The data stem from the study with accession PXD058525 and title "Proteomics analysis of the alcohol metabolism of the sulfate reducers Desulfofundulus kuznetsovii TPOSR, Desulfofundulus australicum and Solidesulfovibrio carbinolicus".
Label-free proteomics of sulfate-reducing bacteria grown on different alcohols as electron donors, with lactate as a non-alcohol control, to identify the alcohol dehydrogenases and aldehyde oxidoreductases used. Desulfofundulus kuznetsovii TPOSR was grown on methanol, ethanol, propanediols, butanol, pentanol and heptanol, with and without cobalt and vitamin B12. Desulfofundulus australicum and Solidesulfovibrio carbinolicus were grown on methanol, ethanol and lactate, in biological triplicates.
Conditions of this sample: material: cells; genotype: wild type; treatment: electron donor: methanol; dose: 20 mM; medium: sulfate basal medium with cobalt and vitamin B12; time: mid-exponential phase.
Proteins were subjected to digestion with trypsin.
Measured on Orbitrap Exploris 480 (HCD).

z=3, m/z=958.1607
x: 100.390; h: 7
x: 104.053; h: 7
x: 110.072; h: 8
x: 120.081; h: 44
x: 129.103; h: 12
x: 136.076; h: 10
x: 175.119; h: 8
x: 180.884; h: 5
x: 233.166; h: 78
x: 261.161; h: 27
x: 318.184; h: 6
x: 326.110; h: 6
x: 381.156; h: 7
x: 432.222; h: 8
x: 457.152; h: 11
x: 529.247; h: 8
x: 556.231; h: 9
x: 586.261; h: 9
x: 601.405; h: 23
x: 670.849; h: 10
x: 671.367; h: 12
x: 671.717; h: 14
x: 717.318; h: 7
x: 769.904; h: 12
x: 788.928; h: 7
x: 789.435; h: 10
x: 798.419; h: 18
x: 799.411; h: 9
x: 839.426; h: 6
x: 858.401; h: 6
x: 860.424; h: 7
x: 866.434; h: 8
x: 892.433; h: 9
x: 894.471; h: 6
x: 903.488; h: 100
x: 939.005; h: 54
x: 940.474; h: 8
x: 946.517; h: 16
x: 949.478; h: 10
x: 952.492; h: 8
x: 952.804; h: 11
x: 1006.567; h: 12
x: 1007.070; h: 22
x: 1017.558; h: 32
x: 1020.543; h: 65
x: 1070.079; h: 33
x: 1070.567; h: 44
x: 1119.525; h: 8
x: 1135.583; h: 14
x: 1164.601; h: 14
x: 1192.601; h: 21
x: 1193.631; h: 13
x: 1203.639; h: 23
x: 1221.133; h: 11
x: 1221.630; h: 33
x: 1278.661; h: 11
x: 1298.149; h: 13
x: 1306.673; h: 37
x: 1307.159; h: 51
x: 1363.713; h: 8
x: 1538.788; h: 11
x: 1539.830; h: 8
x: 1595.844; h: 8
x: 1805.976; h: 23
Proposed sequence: FIGNGGGMVYAPLGPTHWATEDLSILR
How sure: near certain, 99%
Theoretical neutral mass: 2871.4378 Da
Mass error: +7.8 ppm
Bonds covered: 17 of 26
Order taken from the database: F1-I2, P12-L13, P15-T16, T20-D22, L23-L26
Interpreted peaks:
M immonium: 104.053
H immonium: 110.072
F immonium: 120.081
Y immonium: 136.076
y(1): 175.119
a(2): 233.166
b(2): 261.161
b(3): 318.184
b(4): 432.222
b(6)-NH3: 529.247
b(7)-NH3: 586.261
y(5): 601.405
y(11)^2: 670.849
y(13)^2: 769.904
y(14)^2: 798.419
y(16)-H2O^2: 894.471
y(16)^2: 903.488
y(17)^2: 939.005
y(8): 946.517
p-NH3^3: 952.492
y(9): 1017.558
y(18)^2: 1020.543
y(19)^2: 1070.079
y(20)^2: 1135.583
y(22)^2: 1192.601
y(10): 1203.639
y(23)^2: 1221.133
y(25)-NH3^2: 1298.149
y(25)^2: 1306.673
y(13): 1538.788
y(14): 1595.844
y(16): 1805.976